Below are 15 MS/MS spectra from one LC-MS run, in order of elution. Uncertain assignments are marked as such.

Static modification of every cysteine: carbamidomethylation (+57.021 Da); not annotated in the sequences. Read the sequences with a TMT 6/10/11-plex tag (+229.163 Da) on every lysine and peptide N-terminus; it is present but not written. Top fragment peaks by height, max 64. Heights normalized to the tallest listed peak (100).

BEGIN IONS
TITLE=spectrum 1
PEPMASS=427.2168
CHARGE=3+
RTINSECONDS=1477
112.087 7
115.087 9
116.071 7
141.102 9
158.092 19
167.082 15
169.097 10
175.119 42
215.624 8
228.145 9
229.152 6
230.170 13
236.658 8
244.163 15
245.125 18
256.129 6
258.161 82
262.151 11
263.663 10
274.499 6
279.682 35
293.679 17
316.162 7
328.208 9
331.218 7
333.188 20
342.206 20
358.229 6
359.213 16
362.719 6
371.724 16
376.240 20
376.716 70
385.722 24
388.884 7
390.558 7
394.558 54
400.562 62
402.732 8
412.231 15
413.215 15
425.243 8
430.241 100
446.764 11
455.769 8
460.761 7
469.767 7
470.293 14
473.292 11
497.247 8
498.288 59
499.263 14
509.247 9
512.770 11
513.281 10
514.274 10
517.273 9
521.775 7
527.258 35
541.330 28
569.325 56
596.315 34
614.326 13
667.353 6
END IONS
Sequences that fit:
- ERAPS[Phospho]PASR | confident, 99%
Formula: C47[13C]4H88N16[15N]O19P | Mass error: +0.1 ppm | Protein: Serine/arginine repetitive matrix protein 2 (Srrm2, Q8BTI8) | Taxon: Mus musculus
Fragment annotation:
- y1, 175.119
- y2, 262.151
- y3, 333.188
- y4, 430.241
- y4^2, 215.624
- b1, 359.213
- b2^2, 258.161
- b3^2, 293.679
- b4^2, 342.206
- y1-NH3, 158.092
- y2-NH3, 245.125
- y3-NH3, 316.162
- y4-H2O, 412.231
- y4-NH3, 413.215
- y5-H3PO4, 499.263
- y6-H3PO4, 596.315
- y7-H3PO4, 667.353
- b2-NH3, 498.288
- b3-NH3, 569.325
- b5-H3PO4^2, 376.716
- b6-H3PO4^2, 425.243
- b7-H3PO4^2, 460.761
- a1, 331.218
- precursor-H3PO4^3, 394.558
- int(AP-CO), 141.102
- int(AP), 169.097
- int(RA), 228.145
- int(PAS), 256.129
- immonium R-NH3, 112.087
- tag ion, 230.170

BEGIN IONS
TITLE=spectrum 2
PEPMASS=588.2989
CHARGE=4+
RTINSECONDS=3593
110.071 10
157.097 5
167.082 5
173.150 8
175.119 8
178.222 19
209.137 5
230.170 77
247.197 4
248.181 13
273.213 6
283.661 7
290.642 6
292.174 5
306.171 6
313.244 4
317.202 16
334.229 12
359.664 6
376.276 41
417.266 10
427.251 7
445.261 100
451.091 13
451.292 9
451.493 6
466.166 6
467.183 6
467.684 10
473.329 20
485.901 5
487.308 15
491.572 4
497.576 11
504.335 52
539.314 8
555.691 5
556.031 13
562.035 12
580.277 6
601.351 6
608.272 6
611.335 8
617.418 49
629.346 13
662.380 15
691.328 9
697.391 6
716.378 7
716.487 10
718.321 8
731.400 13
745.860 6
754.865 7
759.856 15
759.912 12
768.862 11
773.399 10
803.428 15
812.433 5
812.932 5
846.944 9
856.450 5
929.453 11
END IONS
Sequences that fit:
- SQPSSGSS[Phospho]PCRGHVLQK | leaning, 80%
- SQPSSGS[Phospho]SPCRGHVLQK | doubtful, 15%
Protein: Actin filament-associated protein 1 (Afap1, Q80YS6) | Taxon: Mus musculus
Fragment annotation for the first candidate:
- y1, 376.276
- y2, 504.335
- y3, 617.418
- y4, 716.487
- y9^2, 662.380
- b1, 317.202
- b2, 445.261
- b4, 629.346
- b5, 716.378
- b6, 773.399
- y2-NH3, 487.308
- y13-H3PO4^2, 812.433
- b2-H2O, 427.251
- b4-H2O, 611.335
- b8-H3PO4, 929.453
- b13-H3PO4^2, 768.862
- a2, 417.266
- a4, 601.351
- int(PCRGH), 608.272
- immonium H, 110.071
- tag ion, 230.170
- y13-H3PO4^2 isotope, 812.932

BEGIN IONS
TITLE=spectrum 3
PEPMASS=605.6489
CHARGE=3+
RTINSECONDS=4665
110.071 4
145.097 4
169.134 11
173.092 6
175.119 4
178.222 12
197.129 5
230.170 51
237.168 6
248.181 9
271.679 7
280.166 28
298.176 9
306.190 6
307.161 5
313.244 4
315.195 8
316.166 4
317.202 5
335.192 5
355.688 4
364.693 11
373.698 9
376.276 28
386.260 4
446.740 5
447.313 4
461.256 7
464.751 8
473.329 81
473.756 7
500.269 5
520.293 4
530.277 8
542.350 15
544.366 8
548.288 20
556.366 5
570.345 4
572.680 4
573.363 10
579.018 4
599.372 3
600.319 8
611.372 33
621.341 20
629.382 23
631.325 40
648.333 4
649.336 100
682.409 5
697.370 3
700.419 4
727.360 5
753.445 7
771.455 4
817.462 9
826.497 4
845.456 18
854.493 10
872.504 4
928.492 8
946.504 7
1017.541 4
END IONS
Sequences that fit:
- SSGSTPVTAASS[Phospho]PK | confident, 99%
Formula: C68[13C]8H130N17[15N]2O29P | Mass error: +1.1 ppm | Protein: Proliferation marker protein Ki-67 (Mki67, E9PVX6) | Taxon: Mus musculus
Fragment annotation:
- y1, 376.276
- y2, 473.329
- y2^2, 237.168
- y4, 727.360
- b1, 317.202
- b3, 461.256
- b4, 548.288
- b5, 649.336
- b7, 845.456
- b8, 946.504
- b9, 1017.541
- y3-H3PO4, 542.350
- y3-H3PO4^2, 271.679
- y4-H3PO4, 629.382
- y4-H3PO4^2, 315.195
- y5-H3PO4, 700.419
- y6-H3PO4, 771.455
- y7-H3PO4, 872.504
- b4-H2O, 530.277
- b5-H2O, 631.325
- b8-H2O, 928.492
- a4, 520.293
- a5, 621.341
- a7, 817.462
- int(TA-CO), 145.097
- int(PV-CO), 169.134
- int(TA), 173.092
- int(PV), 197.129
- int(TPV-H2O), 280.166
- int(TPV), 298.176
- tag ion, 230.170

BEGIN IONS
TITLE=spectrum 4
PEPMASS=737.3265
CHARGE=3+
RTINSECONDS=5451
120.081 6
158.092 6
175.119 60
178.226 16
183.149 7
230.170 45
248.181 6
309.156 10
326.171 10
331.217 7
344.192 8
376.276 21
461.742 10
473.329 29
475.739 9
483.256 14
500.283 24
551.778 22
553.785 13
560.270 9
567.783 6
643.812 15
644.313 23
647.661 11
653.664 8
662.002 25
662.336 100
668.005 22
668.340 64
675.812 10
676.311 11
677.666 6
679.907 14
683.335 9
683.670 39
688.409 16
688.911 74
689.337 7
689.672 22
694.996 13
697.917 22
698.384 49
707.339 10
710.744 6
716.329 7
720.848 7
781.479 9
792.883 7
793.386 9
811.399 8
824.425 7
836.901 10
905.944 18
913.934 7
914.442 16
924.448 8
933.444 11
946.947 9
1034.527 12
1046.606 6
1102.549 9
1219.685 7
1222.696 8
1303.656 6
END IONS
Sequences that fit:
- M[Oxidation]SCFSRPSM[Oxidation]S[Phospho]PTPLDR | leaning, 75%
- M[Oxidation]S[Phospho]CFSRPSM[Oxidation]SPTPLDR | doubtful, 10%
Protein: Serine/arginine repetitive matrix protein 2 (Srrm2, Q8BTI8) | Taxon: Mus musculus
Fragment annotation for the first candidate:
- y1, 175.119
- y4, 500.283
- y6, 698.384
- y1-NH3, 158.092
- y4-NH3, 483.256
- y8-H3PO4, 914.442
- b3-CH4SO, 560.270
- b4-CH4SO, 707.339
- immonium F, 120.081
- tag ion, 230.170

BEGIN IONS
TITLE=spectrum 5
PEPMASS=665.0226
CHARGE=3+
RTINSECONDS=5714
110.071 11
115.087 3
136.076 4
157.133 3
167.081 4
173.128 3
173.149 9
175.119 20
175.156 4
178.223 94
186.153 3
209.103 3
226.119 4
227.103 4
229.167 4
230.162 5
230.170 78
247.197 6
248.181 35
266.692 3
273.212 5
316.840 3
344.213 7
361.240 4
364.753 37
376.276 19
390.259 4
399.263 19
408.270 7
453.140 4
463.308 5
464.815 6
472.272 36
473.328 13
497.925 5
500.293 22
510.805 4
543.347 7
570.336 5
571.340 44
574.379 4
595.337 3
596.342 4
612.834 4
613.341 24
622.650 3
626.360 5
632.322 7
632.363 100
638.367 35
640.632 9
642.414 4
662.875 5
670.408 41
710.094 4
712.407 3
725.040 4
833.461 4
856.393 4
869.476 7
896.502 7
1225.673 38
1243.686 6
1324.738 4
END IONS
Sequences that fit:
- NQVVPESDS[Phospho]PVKR | fairly confident, 90%
- NQVVPES[Phospho]DSPVKR | doubtful, 10%
Formula: C77[13C]8H144N21[15N]2O29P | Mass error: +0.6 ppm | Protein: DNA ligase 1 (Lig1, P37913) | Taxon: Mus musculus
Fragment annotation for the first candidate:
- y1, 175.119
- y2^2, 266.692
- y4^2, 364.753
- b1, 344.213
- b2, 472.272
- b3, 571.340
- b4, 670.408
- b6, 896.502
- y5-H3PO4^2, 399.263
- y7-H3PO4^2, 500.293
- y9-H3PO4, 1225.673
- y9-H3PO4^2, 613.341
- y10-H3PO4, 1324.738
- y10-H3PO4^2, 662.875
- y11-H3PO4^2, 712.407
- a3, 543.347
- a4, 642.414
- precursor-H3PO4^3, 632.363
- int(PE), 227.103
- tag ion, 230.170

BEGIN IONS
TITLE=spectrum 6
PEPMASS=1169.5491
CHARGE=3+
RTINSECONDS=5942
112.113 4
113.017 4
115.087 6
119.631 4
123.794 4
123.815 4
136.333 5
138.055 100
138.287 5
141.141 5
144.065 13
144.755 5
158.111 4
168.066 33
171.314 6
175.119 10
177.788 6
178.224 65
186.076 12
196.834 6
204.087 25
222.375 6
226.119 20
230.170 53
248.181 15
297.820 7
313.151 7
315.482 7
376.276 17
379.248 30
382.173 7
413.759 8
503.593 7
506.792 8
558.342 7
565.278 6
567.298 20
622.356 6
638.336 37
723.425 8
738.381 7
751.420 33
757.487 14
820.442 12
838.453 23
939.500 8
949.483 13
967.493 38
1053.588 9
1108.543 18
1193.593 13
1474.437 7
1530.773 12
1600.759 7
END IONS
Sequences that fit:
- SYSALSEPEPQSSASQSSGASEADS[Phospho]PRQK | fairly confident, 90%
Formula: C136[13C]8H231N38[15N]2O59P | Mass error: +0.1 ppm | Protein: Mediator of DNA damage checkpoint protein 1 (Mdc1, Q5PSV9) | Taxon: Mus musculus
Fragment annotation:
- y1, 376.276
- y4, 757.487
- y4^2, 379.248
- b3, 567.298
- b4, 638.336
- b5, 751.420
- b6, 838.453
- b7, 967.493
- b9, 1193.593
- y5-H3PO4^2, 413.759
- y7-H3PO4^2, 506.792
- y13-H3PO4, 1530.773
- y20-H3PO4^2, 1108.543
- b6-H2O, 820.442
- b7-H2O, 949.483
- a5, 723.425
- a7, 939.500
- int(PQS), 313.151
- tag ion, 230.170

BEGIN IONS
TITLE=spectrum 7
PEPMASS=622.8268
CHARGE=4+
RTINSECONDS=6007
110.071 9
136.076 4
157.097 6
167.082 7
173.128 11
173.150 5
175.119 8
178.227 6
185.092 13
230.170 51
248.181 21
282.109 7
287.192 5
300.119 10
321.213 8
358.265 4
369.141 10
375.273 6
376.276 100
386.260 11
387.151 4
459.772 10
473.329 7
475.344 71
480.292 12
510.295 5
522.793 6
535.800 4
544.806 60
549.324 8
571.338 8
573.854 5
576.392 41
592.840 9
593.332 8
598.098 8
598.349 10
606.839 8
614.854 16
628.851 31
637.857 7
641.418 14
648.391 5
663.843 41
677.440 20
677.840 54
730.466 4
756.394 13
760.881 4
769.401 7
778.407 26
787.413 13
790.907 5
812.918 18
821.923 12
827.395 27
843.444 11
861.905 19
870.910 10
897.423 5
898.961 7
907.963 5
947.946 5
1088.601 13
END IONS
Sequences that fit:
- GVYVNRTS[Phospho]PAPSDSATTVK | fairly confident, 95%
Formula: C99[13C]8H177N26[15N]2O37P | Mass error: +0.2 ppm | Protein: Cytospin-B (Specc1, Q5SXY1) | Taxon: Mus musculus
Fragment annotation:
- y1, 376.276
- y2, 475.344
- y3, 576.392
- y4, 677.440
- b1, 287.192
- b2, 386.260
- b3, 549.324
- b4, 648.391
- b6^2, 459.772
- b7^2, 510.295
- b10^2, 677.840
- b13^2, 827.395
- b14^2, 870.910
- y5-H2O, 730.466
- b8-H3PO4, 1088.601
- b8-H3PO4^2, 544.806
- b9-H3PO4^2, 593.332
- b10-H3PO4^2, 628.851
- b12-H2O^2, 760.881
- b13-H3PO4^2, 778.407
- b14-H3PO4^2, 821.923
- b14-H2O^2, 861.905
- b15-H2O^2, 897.423
- b16-H3PO4^2, 907.963
- b16-H2O^2, 947.946
- a2, 358.265
- int(PS-CO), 157.097
- int(PS-H2O), 167.082
- int(PS), 185.092
- int(PSD-H2O), 282.109
- int(PSD), 300.119
- int(PSDS), 387.151
- immonium Y, 136.076
- tag ion, 230.170

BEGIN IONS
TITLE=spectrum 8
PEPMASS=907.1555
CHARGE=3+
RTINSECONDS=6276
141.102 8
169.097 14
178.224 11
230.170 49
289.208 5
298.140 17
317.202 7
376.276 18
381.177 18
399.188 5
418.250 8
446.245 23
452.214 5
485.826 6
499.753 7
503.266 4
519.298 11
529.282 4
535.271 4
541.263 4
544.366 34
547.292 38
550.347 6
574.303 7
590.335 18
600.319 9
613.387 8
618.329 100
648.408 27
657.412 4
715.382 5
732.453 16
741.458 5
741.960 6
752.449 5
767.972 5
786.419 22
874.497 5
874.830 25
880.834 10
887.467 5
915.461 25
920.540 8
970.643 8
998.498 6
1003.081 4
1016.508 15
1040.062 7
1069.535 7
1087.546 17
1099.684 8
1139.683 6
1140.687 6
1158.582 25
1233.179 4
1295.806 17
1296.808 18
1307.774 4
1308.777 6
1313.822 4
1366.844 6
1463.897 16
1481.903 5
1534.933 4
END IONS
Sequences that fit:
- SETAPAETAAPAPVEKS[Phospho]PAK | confident, 99%
Formula: C108[13C]12H199N25[15N]3O40P | Mass error: -0.1 ppm
Fragment annotation:
- y1, 376.276
- y3, 544.366
- b1, 317.202
- b2, 446.245
- b3, 547.292
- b4, 618.329
- b5, 715.382
- b6, 786.419
- b7, 915.461
- b8, 1016.508
- b9, 1087.546
- b10, 1158.582
- y4-H3PO4, 613.387
- y5-H3PO4, 970.643
- y5-H3PO4^2, 485.826
- y6-H3PO4, 1099.684
- y6-H3PO4^2, 550.347
- y6-H2O^2, 590.335
- y8-H3PO4, 1295.806
- y8-H3PO4^2, 648.408
- y9-H3PO4, 1366.844
- y10-H3PO4, 1463.897
- y10-H3PO4^2, 732.453
- y11-H3PO4, 1534.933
- y11-H3PO4^2, 767.972
- b3-H2O, 529.282
- b4-H2O, 600.319
- b8-H2O, 998.498
- b9-H2O, 1069.535
- a1, 289.208
- a2, 418.250
- a3, 519.298
- a7, 887.467
- precursor-H3PO4^3, 874.497
- int(AP-CO), 141.102
- int(AP), 169.097
- int(PAE), 298.140
- int(ETAP), 399.188
- int(PAETAA), 541.263
- tag ion, 230.170
- y8-H3PO4 isotope, 1296.808

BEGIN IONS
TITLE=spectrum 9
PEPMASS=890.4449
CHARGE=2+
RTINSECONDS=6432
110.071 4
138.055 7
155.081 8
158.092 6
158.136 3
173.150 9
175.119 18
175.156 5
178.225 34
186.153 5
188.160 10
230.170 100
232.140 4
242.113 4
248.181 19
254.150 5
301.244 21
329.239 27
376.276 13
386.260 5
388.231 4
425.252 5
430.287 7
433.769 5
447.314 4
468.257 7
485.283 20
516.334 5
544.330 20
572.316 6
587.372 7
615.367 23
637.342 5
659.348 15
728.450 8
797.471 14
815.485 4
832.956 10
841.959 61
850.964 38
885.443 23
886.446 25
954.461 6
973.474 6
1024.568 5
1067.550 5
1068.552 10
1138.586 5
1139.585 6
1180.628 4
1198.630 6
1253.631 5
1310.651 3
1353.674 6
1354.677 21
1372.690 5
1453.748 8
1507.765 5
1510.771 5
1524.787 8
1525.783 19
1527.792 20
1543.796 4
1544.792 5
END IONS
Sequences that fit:
- VTNAIS[Phospho]PESSPGVGR | confident, 99%
Formula: C69[13C]4H124N20[15N]O28P | Mass error: -0.8 ppm | Protein: Pericentriolar material 1 protein (Pcm1, Q9R0L6) | Taxon: Mus musculus
Fragment annotation:
- y1, 175.119
- y2, 232.140
- y4, 388.231
- y5, 485.283
- y6, 572.316
- y7, 659.348
- y9, 885.443
- b1, 329.239
- b2, 430.287
- b3, 544.330
- b4, 615.367
- b5, 728.450
- y1-NH3, 158.092
- y5-NH3, 468.257
- y10-H3PO4, 954.461
- y11-H3PO4, 1067.550
- y12-H3PO4, 1138.586
- y14-H3PO4, 1353.674
- b6-H3PO4, 797.471
- a1, 301.244
- a3, 516.334
- a4, 587.372
- int(SPG), 242.113
- int(PGV), 254.150
- tag ion, 230.170
- y9 isotope, 886.446
- y12-H3PO4 isotope, 1139.585

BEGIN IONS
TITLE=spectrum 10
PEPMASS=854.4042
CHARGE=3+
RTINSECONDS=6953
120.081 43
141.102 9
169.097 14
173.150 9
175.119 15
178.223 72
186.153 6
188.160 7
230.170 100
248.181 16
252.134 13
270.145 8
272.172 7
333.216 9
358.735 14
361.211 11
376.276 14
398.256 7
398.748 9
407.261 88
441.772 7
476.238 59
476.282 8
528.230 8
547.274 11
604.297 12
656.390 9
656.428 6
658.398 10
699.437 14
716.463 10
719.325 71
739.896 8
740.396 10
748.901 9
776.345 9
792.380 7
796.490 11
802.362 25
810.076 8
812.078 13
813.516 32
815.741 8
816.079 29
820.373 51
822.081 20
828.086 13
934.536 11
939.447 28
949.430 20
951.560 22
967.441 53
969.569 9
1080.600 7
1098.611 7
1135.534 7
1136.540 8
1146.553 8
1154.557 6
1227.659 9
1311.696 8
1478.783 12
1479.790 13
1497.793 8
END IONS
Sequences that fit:
- MDAGDTFPATEESS[Phospho]PPKSR | fairly confident, 95%
Formula: C100[13C]8H172N25[15N]2O40PS | Mass error: -0.6 ppm | Protein: Histone-lysine N-methyltransferase SETD2 (Setd2, E9Q5F9) | Taxon: Mus musculus
Fragment annotation:
- y1, 175.119
- y4, 716.463
- y4^2, 358.735
- y5, 813.516
- y5^2, 407.261
- b1, 361.211
- b2, 476.238
- b3, 547.274
- b4, 604.297
- b5, 719.325
- b6, 820.373
- b7, 967.441
- b9, 1135.534
- y4-NH3, 699.437
- y5-NH3, 796.490
- y5-H2O^2, 398.256
- y5-NH3^2, 398.748
- y6-H3PO4^2, 441.772
- y7-H3PO4, 969.569
- y8-H3PO4, 1098.611
- y9-H3PO4, 1227.659
- y12-H3PO4^2, 748.901
- b6-H2O, 802.362
- b7-H2O, 949.430
- a1, 333.216
- a6, 792.380
- a7, 939.447
- int(PA-CO), 141.102
- int(PA), 169.097
- int(PAT-H2O), 252.134
- int(PAT), 270.145
- int(PATEE), 528.230
- immonium F, 120.081
- tag ion, 230.170
- b9 isotope, 1136.540

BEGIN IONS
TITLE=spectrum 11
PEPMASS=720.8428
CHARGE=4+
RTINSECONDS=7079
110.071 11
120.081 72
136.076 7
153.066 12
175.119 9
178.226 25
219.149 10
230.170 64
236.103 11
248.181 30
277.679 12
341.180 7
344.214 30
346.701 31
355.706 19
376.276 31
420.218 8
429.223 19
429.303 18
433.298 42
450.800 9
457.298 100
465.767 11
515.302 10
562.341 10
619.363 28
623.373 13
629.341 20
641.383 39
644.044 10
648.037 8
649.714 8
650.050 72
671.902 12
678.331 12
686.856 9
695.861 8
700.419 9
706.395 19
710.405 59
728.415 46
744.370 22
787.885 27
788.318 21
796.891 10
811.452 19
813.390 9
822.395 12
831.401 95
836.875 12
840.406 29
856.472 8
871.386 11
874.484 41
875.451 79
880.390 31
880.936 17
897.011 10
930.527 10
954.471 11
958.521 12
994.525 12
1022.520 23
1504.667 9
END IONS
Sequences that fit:
- NLPSSM[Oxidation]FVSSDDASRS[Phospho]PASGEGK | fairly confident, 90%
- NLPSSM[Oxidation]FVSSDDAS[Phospho]RSPASGEGK | doubtful, 10%
Formula: C111[13C]8H193N30[15N]2O46PS | Mass error: +0.2 ppm | Protein: Lariat debranching enzyme (Dbr1, Q923B1) | Taxon: Mus musculus
Fragment annotation for the first candidate:
- y1, 376.276
- y2, 433.298
- y3, 562.341
- y4, 619.363
- y5, 706.395
- y7, 874.484
- y11^2, 678.331
- y14^2, 836.875
- y15^2, 880.390
- b1, 344.214
- b2, 457.298
- b4, 641.383
- b5, 728.415
- b6, 875.451
- b7, 1022.520
- y7-H2O, 856.472
- y11-H3PO4^2, 629.341
- y12-H3PO4^2, 686.856
- y13-H3PO4^2, 744.370
- y14-H3PO4^2, 787.885
- y15-H3PO4^2, 831.401
- y15-H2O^2, 871.386
- y16-H3PO4^2, 880.936
- y17-H3PO4^2, 954.471
- b4-H2O, 623.373
- b5-H2O, 710.405
- b6-CH4SO, 811.452
- b7-CH4SO, 958.521
- a2, 429.303
- a5, 700.419
- a7, 994.525
- immonium F, 120.081
- tag ion, 230.170

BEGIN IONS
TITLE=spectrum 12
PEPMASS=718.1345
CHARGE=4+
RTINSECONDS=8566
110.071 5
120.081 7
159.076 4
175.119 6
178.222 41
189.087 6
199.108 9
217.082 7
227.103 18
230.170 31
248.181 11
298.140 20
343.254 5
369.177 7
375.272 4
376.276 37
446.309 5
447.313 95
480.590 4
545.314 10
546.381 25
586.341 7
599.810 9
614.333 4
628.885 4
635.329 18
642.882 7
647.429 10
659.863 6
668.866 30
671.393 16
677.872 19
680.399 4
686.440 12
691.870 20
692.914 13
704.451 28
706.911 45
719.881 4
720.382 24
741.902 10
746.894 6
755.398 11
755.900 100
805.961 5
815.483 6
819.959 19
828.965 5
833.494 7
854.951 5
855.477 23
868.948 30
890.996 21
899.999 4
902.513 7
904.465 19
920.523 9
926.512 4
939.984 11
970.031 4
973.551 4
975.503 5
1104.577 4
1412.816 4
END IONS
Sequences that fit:
- LSDS[Phospho]KEALGAPEAAASEGTVAK | fairly confident, 95%
Formula: C112[13C]12H209N27[15N]3O44P | Mass error: -0.0 ppm | Protein: Small subunit processome component 20 homolog (Utp20, Q5XG71) | Taxon: Mus musculus
Fragment annotation:
- y1, 376.276
- y2, 447.313
- y3, 546.381
- y4, 647.429
- y5, 704.451
- y6, 833.494
- y7, 920.523
- b1, 343.254
- b3, 545.314
- b6^2, 599.810
- b7^2, 635.329
- b8^2, 691.870
- b9^2, 720.382
- b10^2, 755.900
- b12^2, 868.948
- b13^2, 904.465
- b14^2, 939.984
- b15^2, 975.503
- y5-H2O, 686.440
- y6-H2O, 815.483
- y7-H2O, 902.513
- y8-H2O, 973.551
- b4-H3PO4, 614.333
- b7-H3PO4^2, 586.341
- b8-H3PO4^2, 642.882
- b9-H3PO4^2, 671.393
- b10-H3PO4, 1412.816
- b10-H3PO4^2, 706.911
- b10-H2O^2, 746.894
- b12-H3PO4^2, 819.959
- b13-H3PO4^2, 855.477
- b14-H3PO4^2, 890.996
- b15-H3PO4^2, 926.512
- b16-H3PO4^2, 970.031
- int(AS), 159.076
- int(SE-CO), 189.087
- int(PE-CO), 199.108
- int(SE), 217.082
- int(PE), 227.103
- int(APE), 298.140
- int(APEA), 369.177
- tag ion, 230.170

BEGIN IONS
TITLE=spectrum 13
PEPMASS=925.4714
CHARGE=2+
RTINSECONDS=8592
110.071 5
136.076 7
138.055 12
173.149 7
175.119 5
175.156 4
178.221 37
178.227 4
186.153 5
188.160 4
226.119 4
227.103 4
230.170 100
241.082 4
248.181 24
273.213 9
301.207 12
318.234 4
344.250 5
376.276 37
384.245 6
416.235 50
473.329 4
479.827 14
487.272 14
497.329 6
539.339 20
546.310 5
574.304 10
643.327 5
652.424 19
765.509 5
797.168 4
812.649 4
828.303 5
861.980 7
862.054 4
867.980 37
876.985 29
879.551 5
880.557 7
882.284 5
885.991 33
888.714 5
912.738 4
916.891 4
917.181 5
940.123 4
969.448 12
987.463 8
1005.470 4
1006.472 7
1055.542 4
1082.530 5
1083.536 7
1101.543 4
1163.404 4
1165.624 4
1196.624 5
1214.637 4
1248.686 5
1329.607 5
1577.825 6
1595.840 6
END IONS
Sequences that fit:
- ADASS[Phospho]TENILYK | leaning, 75%
- ADASST[Phospho]ENILYK | doubtful, 20%
Protein: Protein Shroom2 (Shroom2, A2ALU4) | Taxon: Mus musculus
Fragment annotation for the first candidate:
- y1, 376.276
- y2, 539.339
- y3, 652.424
- y4, 765.509
- y5, 879.551
- b1, 301.207
- b2, 416.235
- b3, 487.272
- b4, 574.304
- b5-H3PO4, 643.327
- b8-H3PO4, 987.463
- a1, 273.213
- a4, 546.310
- immonium Y, 136.076
- tag ion, 230.170

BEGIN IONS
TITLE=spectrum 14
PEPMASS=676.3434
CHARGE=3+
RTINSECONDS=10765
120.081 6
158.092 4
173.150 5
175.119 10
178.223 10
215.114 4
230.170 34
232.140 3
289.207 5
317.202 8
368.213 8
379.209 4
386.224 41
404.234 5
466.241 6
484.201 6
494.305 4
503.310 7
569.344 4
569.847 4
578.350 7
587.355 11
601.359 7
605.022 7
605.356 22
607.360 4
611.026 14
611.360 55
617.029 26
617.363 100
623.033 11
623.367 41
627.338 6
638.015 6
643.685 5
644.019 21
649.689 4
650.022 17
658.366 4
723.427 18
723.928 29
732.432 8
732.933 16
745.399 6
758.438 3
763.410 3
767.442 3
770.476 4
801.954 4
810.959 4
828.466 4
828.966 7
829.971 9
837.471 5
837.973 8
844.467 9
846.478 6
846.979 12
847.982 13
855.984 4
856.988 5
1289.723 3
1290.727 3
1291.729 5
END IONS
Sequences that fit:
- SS[Phospho]PFKVS[Phospho]PLSFGR | confident, 98%
Formula: C81[13C]8H143N19[15N]2O28P2 | Mass error: -0.6 ppm | Protein: Caveolae-associated protein 2 (Cavin2, Q63918) | Taxon: Mus musculus
Fragment annotation:
- y1, 175.119
- y2, 232.140
- y3, 379.209
- y4, 466.241
- b1, 317.202
- b2, 484.201
- y1-NH3, 158.092
- y2-NH3, 215.114
- y6-H2O, 658.366
- y7-H3PO4, 745.399
- y8-H3PO4, 844.467
- y11-H3PO4^2, 723.427
- y11-H2O^2, 763.410
- b2-H3PO4, 386.224
- b5-H3PO4^2, 494.305
- b7-H3PO4^2, 627.338
- a1, 289.207
- precursor-H3PO4^3, 643.685
- immonium F, 120.081
- tag ion, 230.170
- y11-H3PO4^2 isotope, 723.928

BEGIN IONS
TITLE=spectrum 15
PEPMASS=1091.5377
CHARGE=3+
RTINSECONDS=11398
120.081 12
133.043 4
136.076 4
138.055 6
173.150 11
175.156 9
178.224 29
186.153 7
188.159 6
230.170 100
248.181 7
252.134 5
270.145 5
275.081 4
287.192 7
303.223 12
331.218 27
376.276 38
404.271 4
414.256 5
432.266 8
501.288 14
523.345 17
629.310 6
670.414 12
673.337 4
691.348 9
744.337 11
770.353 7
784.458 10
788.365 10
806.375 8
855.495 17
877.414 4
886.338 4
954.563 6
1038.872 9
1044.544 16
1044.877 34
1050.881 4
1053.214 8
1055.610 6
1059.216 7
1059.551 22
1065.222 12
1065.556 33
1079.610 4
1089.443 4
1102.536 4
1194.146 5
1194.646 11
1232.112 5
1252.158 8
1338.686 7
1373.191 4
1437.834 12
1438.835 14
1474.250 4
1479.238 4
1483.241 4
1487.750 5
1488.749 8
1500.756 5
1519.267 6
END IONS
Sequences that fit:
- TTSGDDACNLTS[Phospho]FRPATLTVANFFK | tentative, 50%
- TTSGDDACNLT[Phospho]SFRPATLTVANFFK | doubtful, 30%
- TTS[Phospho]GDDACNLTSFRPATLTVANFFK | doubtful, 10%
Protein: Dedicator of cytokinesis protein 7 (Dock7, Q8R1A4) | Taxon: Mus musculus
Fragment annotation for the first candidate:
- y1, 376.276
- y2, 523.345
- y3, 670.414
- y4, 784.458
- y5, 855.495
- y6, 954.563
- y7, 1055.610
- y11, 1437.834
- b1, 331.218
- b2, 432.266
- b5, 691.348
- b6, 806.375
- b7, 877.414
- b2-H2O, 414.256
- b3-H2O, 501.288
- b5-H2O, 673.337
- b6-H2O, 788.365
- a1, 303.223
- a2, 404.271
- int(PAT-H2O), 252.134
- int(PAT), 270.145
- immonium F, 120.081
- immonium C(cam), 133.043
- tag ion, 230.170
- y11 isotope, 1438.835

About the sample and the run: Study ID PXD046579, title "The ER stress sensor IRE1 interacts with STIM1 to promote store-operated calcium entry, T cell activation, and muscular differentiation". organism=Mus musculus. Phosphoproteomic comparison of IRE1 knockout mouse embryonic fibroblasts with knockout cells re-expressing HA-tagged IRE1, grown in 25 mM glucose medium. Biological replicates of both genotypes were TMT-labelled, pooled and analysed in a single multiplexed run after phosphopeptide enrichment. Experimental condition: strain: mouse embryonic fibroblasts; material: cells; medium: 25 mM glucose medium; extract: Fe-NTA phosphopeptide enrichment; mixed genotypes: IRE1 knockout and IRE1 knockout with IRE1-HA re-expression. Digestion enzyme: trypsin. Acquisition: HCD on Orbitrap Fusion Lumos.